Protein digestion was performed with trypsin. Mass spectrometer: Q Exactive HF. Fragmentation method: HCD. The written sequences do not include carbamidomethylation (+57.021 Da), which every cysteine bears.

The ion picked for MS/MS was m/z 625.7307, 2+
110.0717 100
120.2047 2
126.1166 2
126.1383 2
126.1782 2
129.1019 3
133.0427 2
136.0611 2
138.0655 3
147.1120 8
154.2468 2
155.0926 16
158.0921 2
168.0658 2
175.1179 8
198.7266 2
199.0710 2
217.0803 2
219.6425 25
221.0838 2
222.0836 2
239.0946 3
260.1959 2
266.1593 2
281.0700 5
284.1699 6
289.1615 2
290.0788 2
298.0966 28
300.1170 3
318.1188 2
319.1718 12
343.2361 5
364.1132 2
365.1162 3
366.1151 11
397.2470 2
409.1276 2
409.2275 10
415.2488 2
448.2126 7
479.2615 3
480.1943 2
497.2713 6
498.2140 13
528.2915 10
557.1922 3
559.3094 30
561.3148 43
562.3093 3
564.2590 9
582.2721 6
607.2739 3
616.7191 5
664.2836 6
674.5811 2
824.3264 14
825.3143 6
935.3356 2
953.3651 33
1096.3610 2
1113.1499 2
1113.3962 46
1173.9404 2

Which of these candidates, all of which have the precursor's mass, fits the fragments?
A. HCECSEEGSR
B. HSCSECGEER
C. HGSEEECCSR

Answer: A

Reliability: firm
Peak labels: imm(H) at 110.0717; imm(C(cam)) at 133.0427; y1-17 at 158.0921; y1 at 175.1179; internal SE-18 at 199.0710; internal SE at 217.0803; internal CE at 290.0788; b2 at 298.0966; y3 at 319.1718; b3-18 at 409.1276; y4 at 448.2126; y9^2+ at 557.1922; parent-18^2+ at 616.7191; y6 at 664.2836; y7 at 824.3264; y8-18 at 935.3356; y8 at 953.3651; y9-17 at 1096.3610; y9 at 1113.3962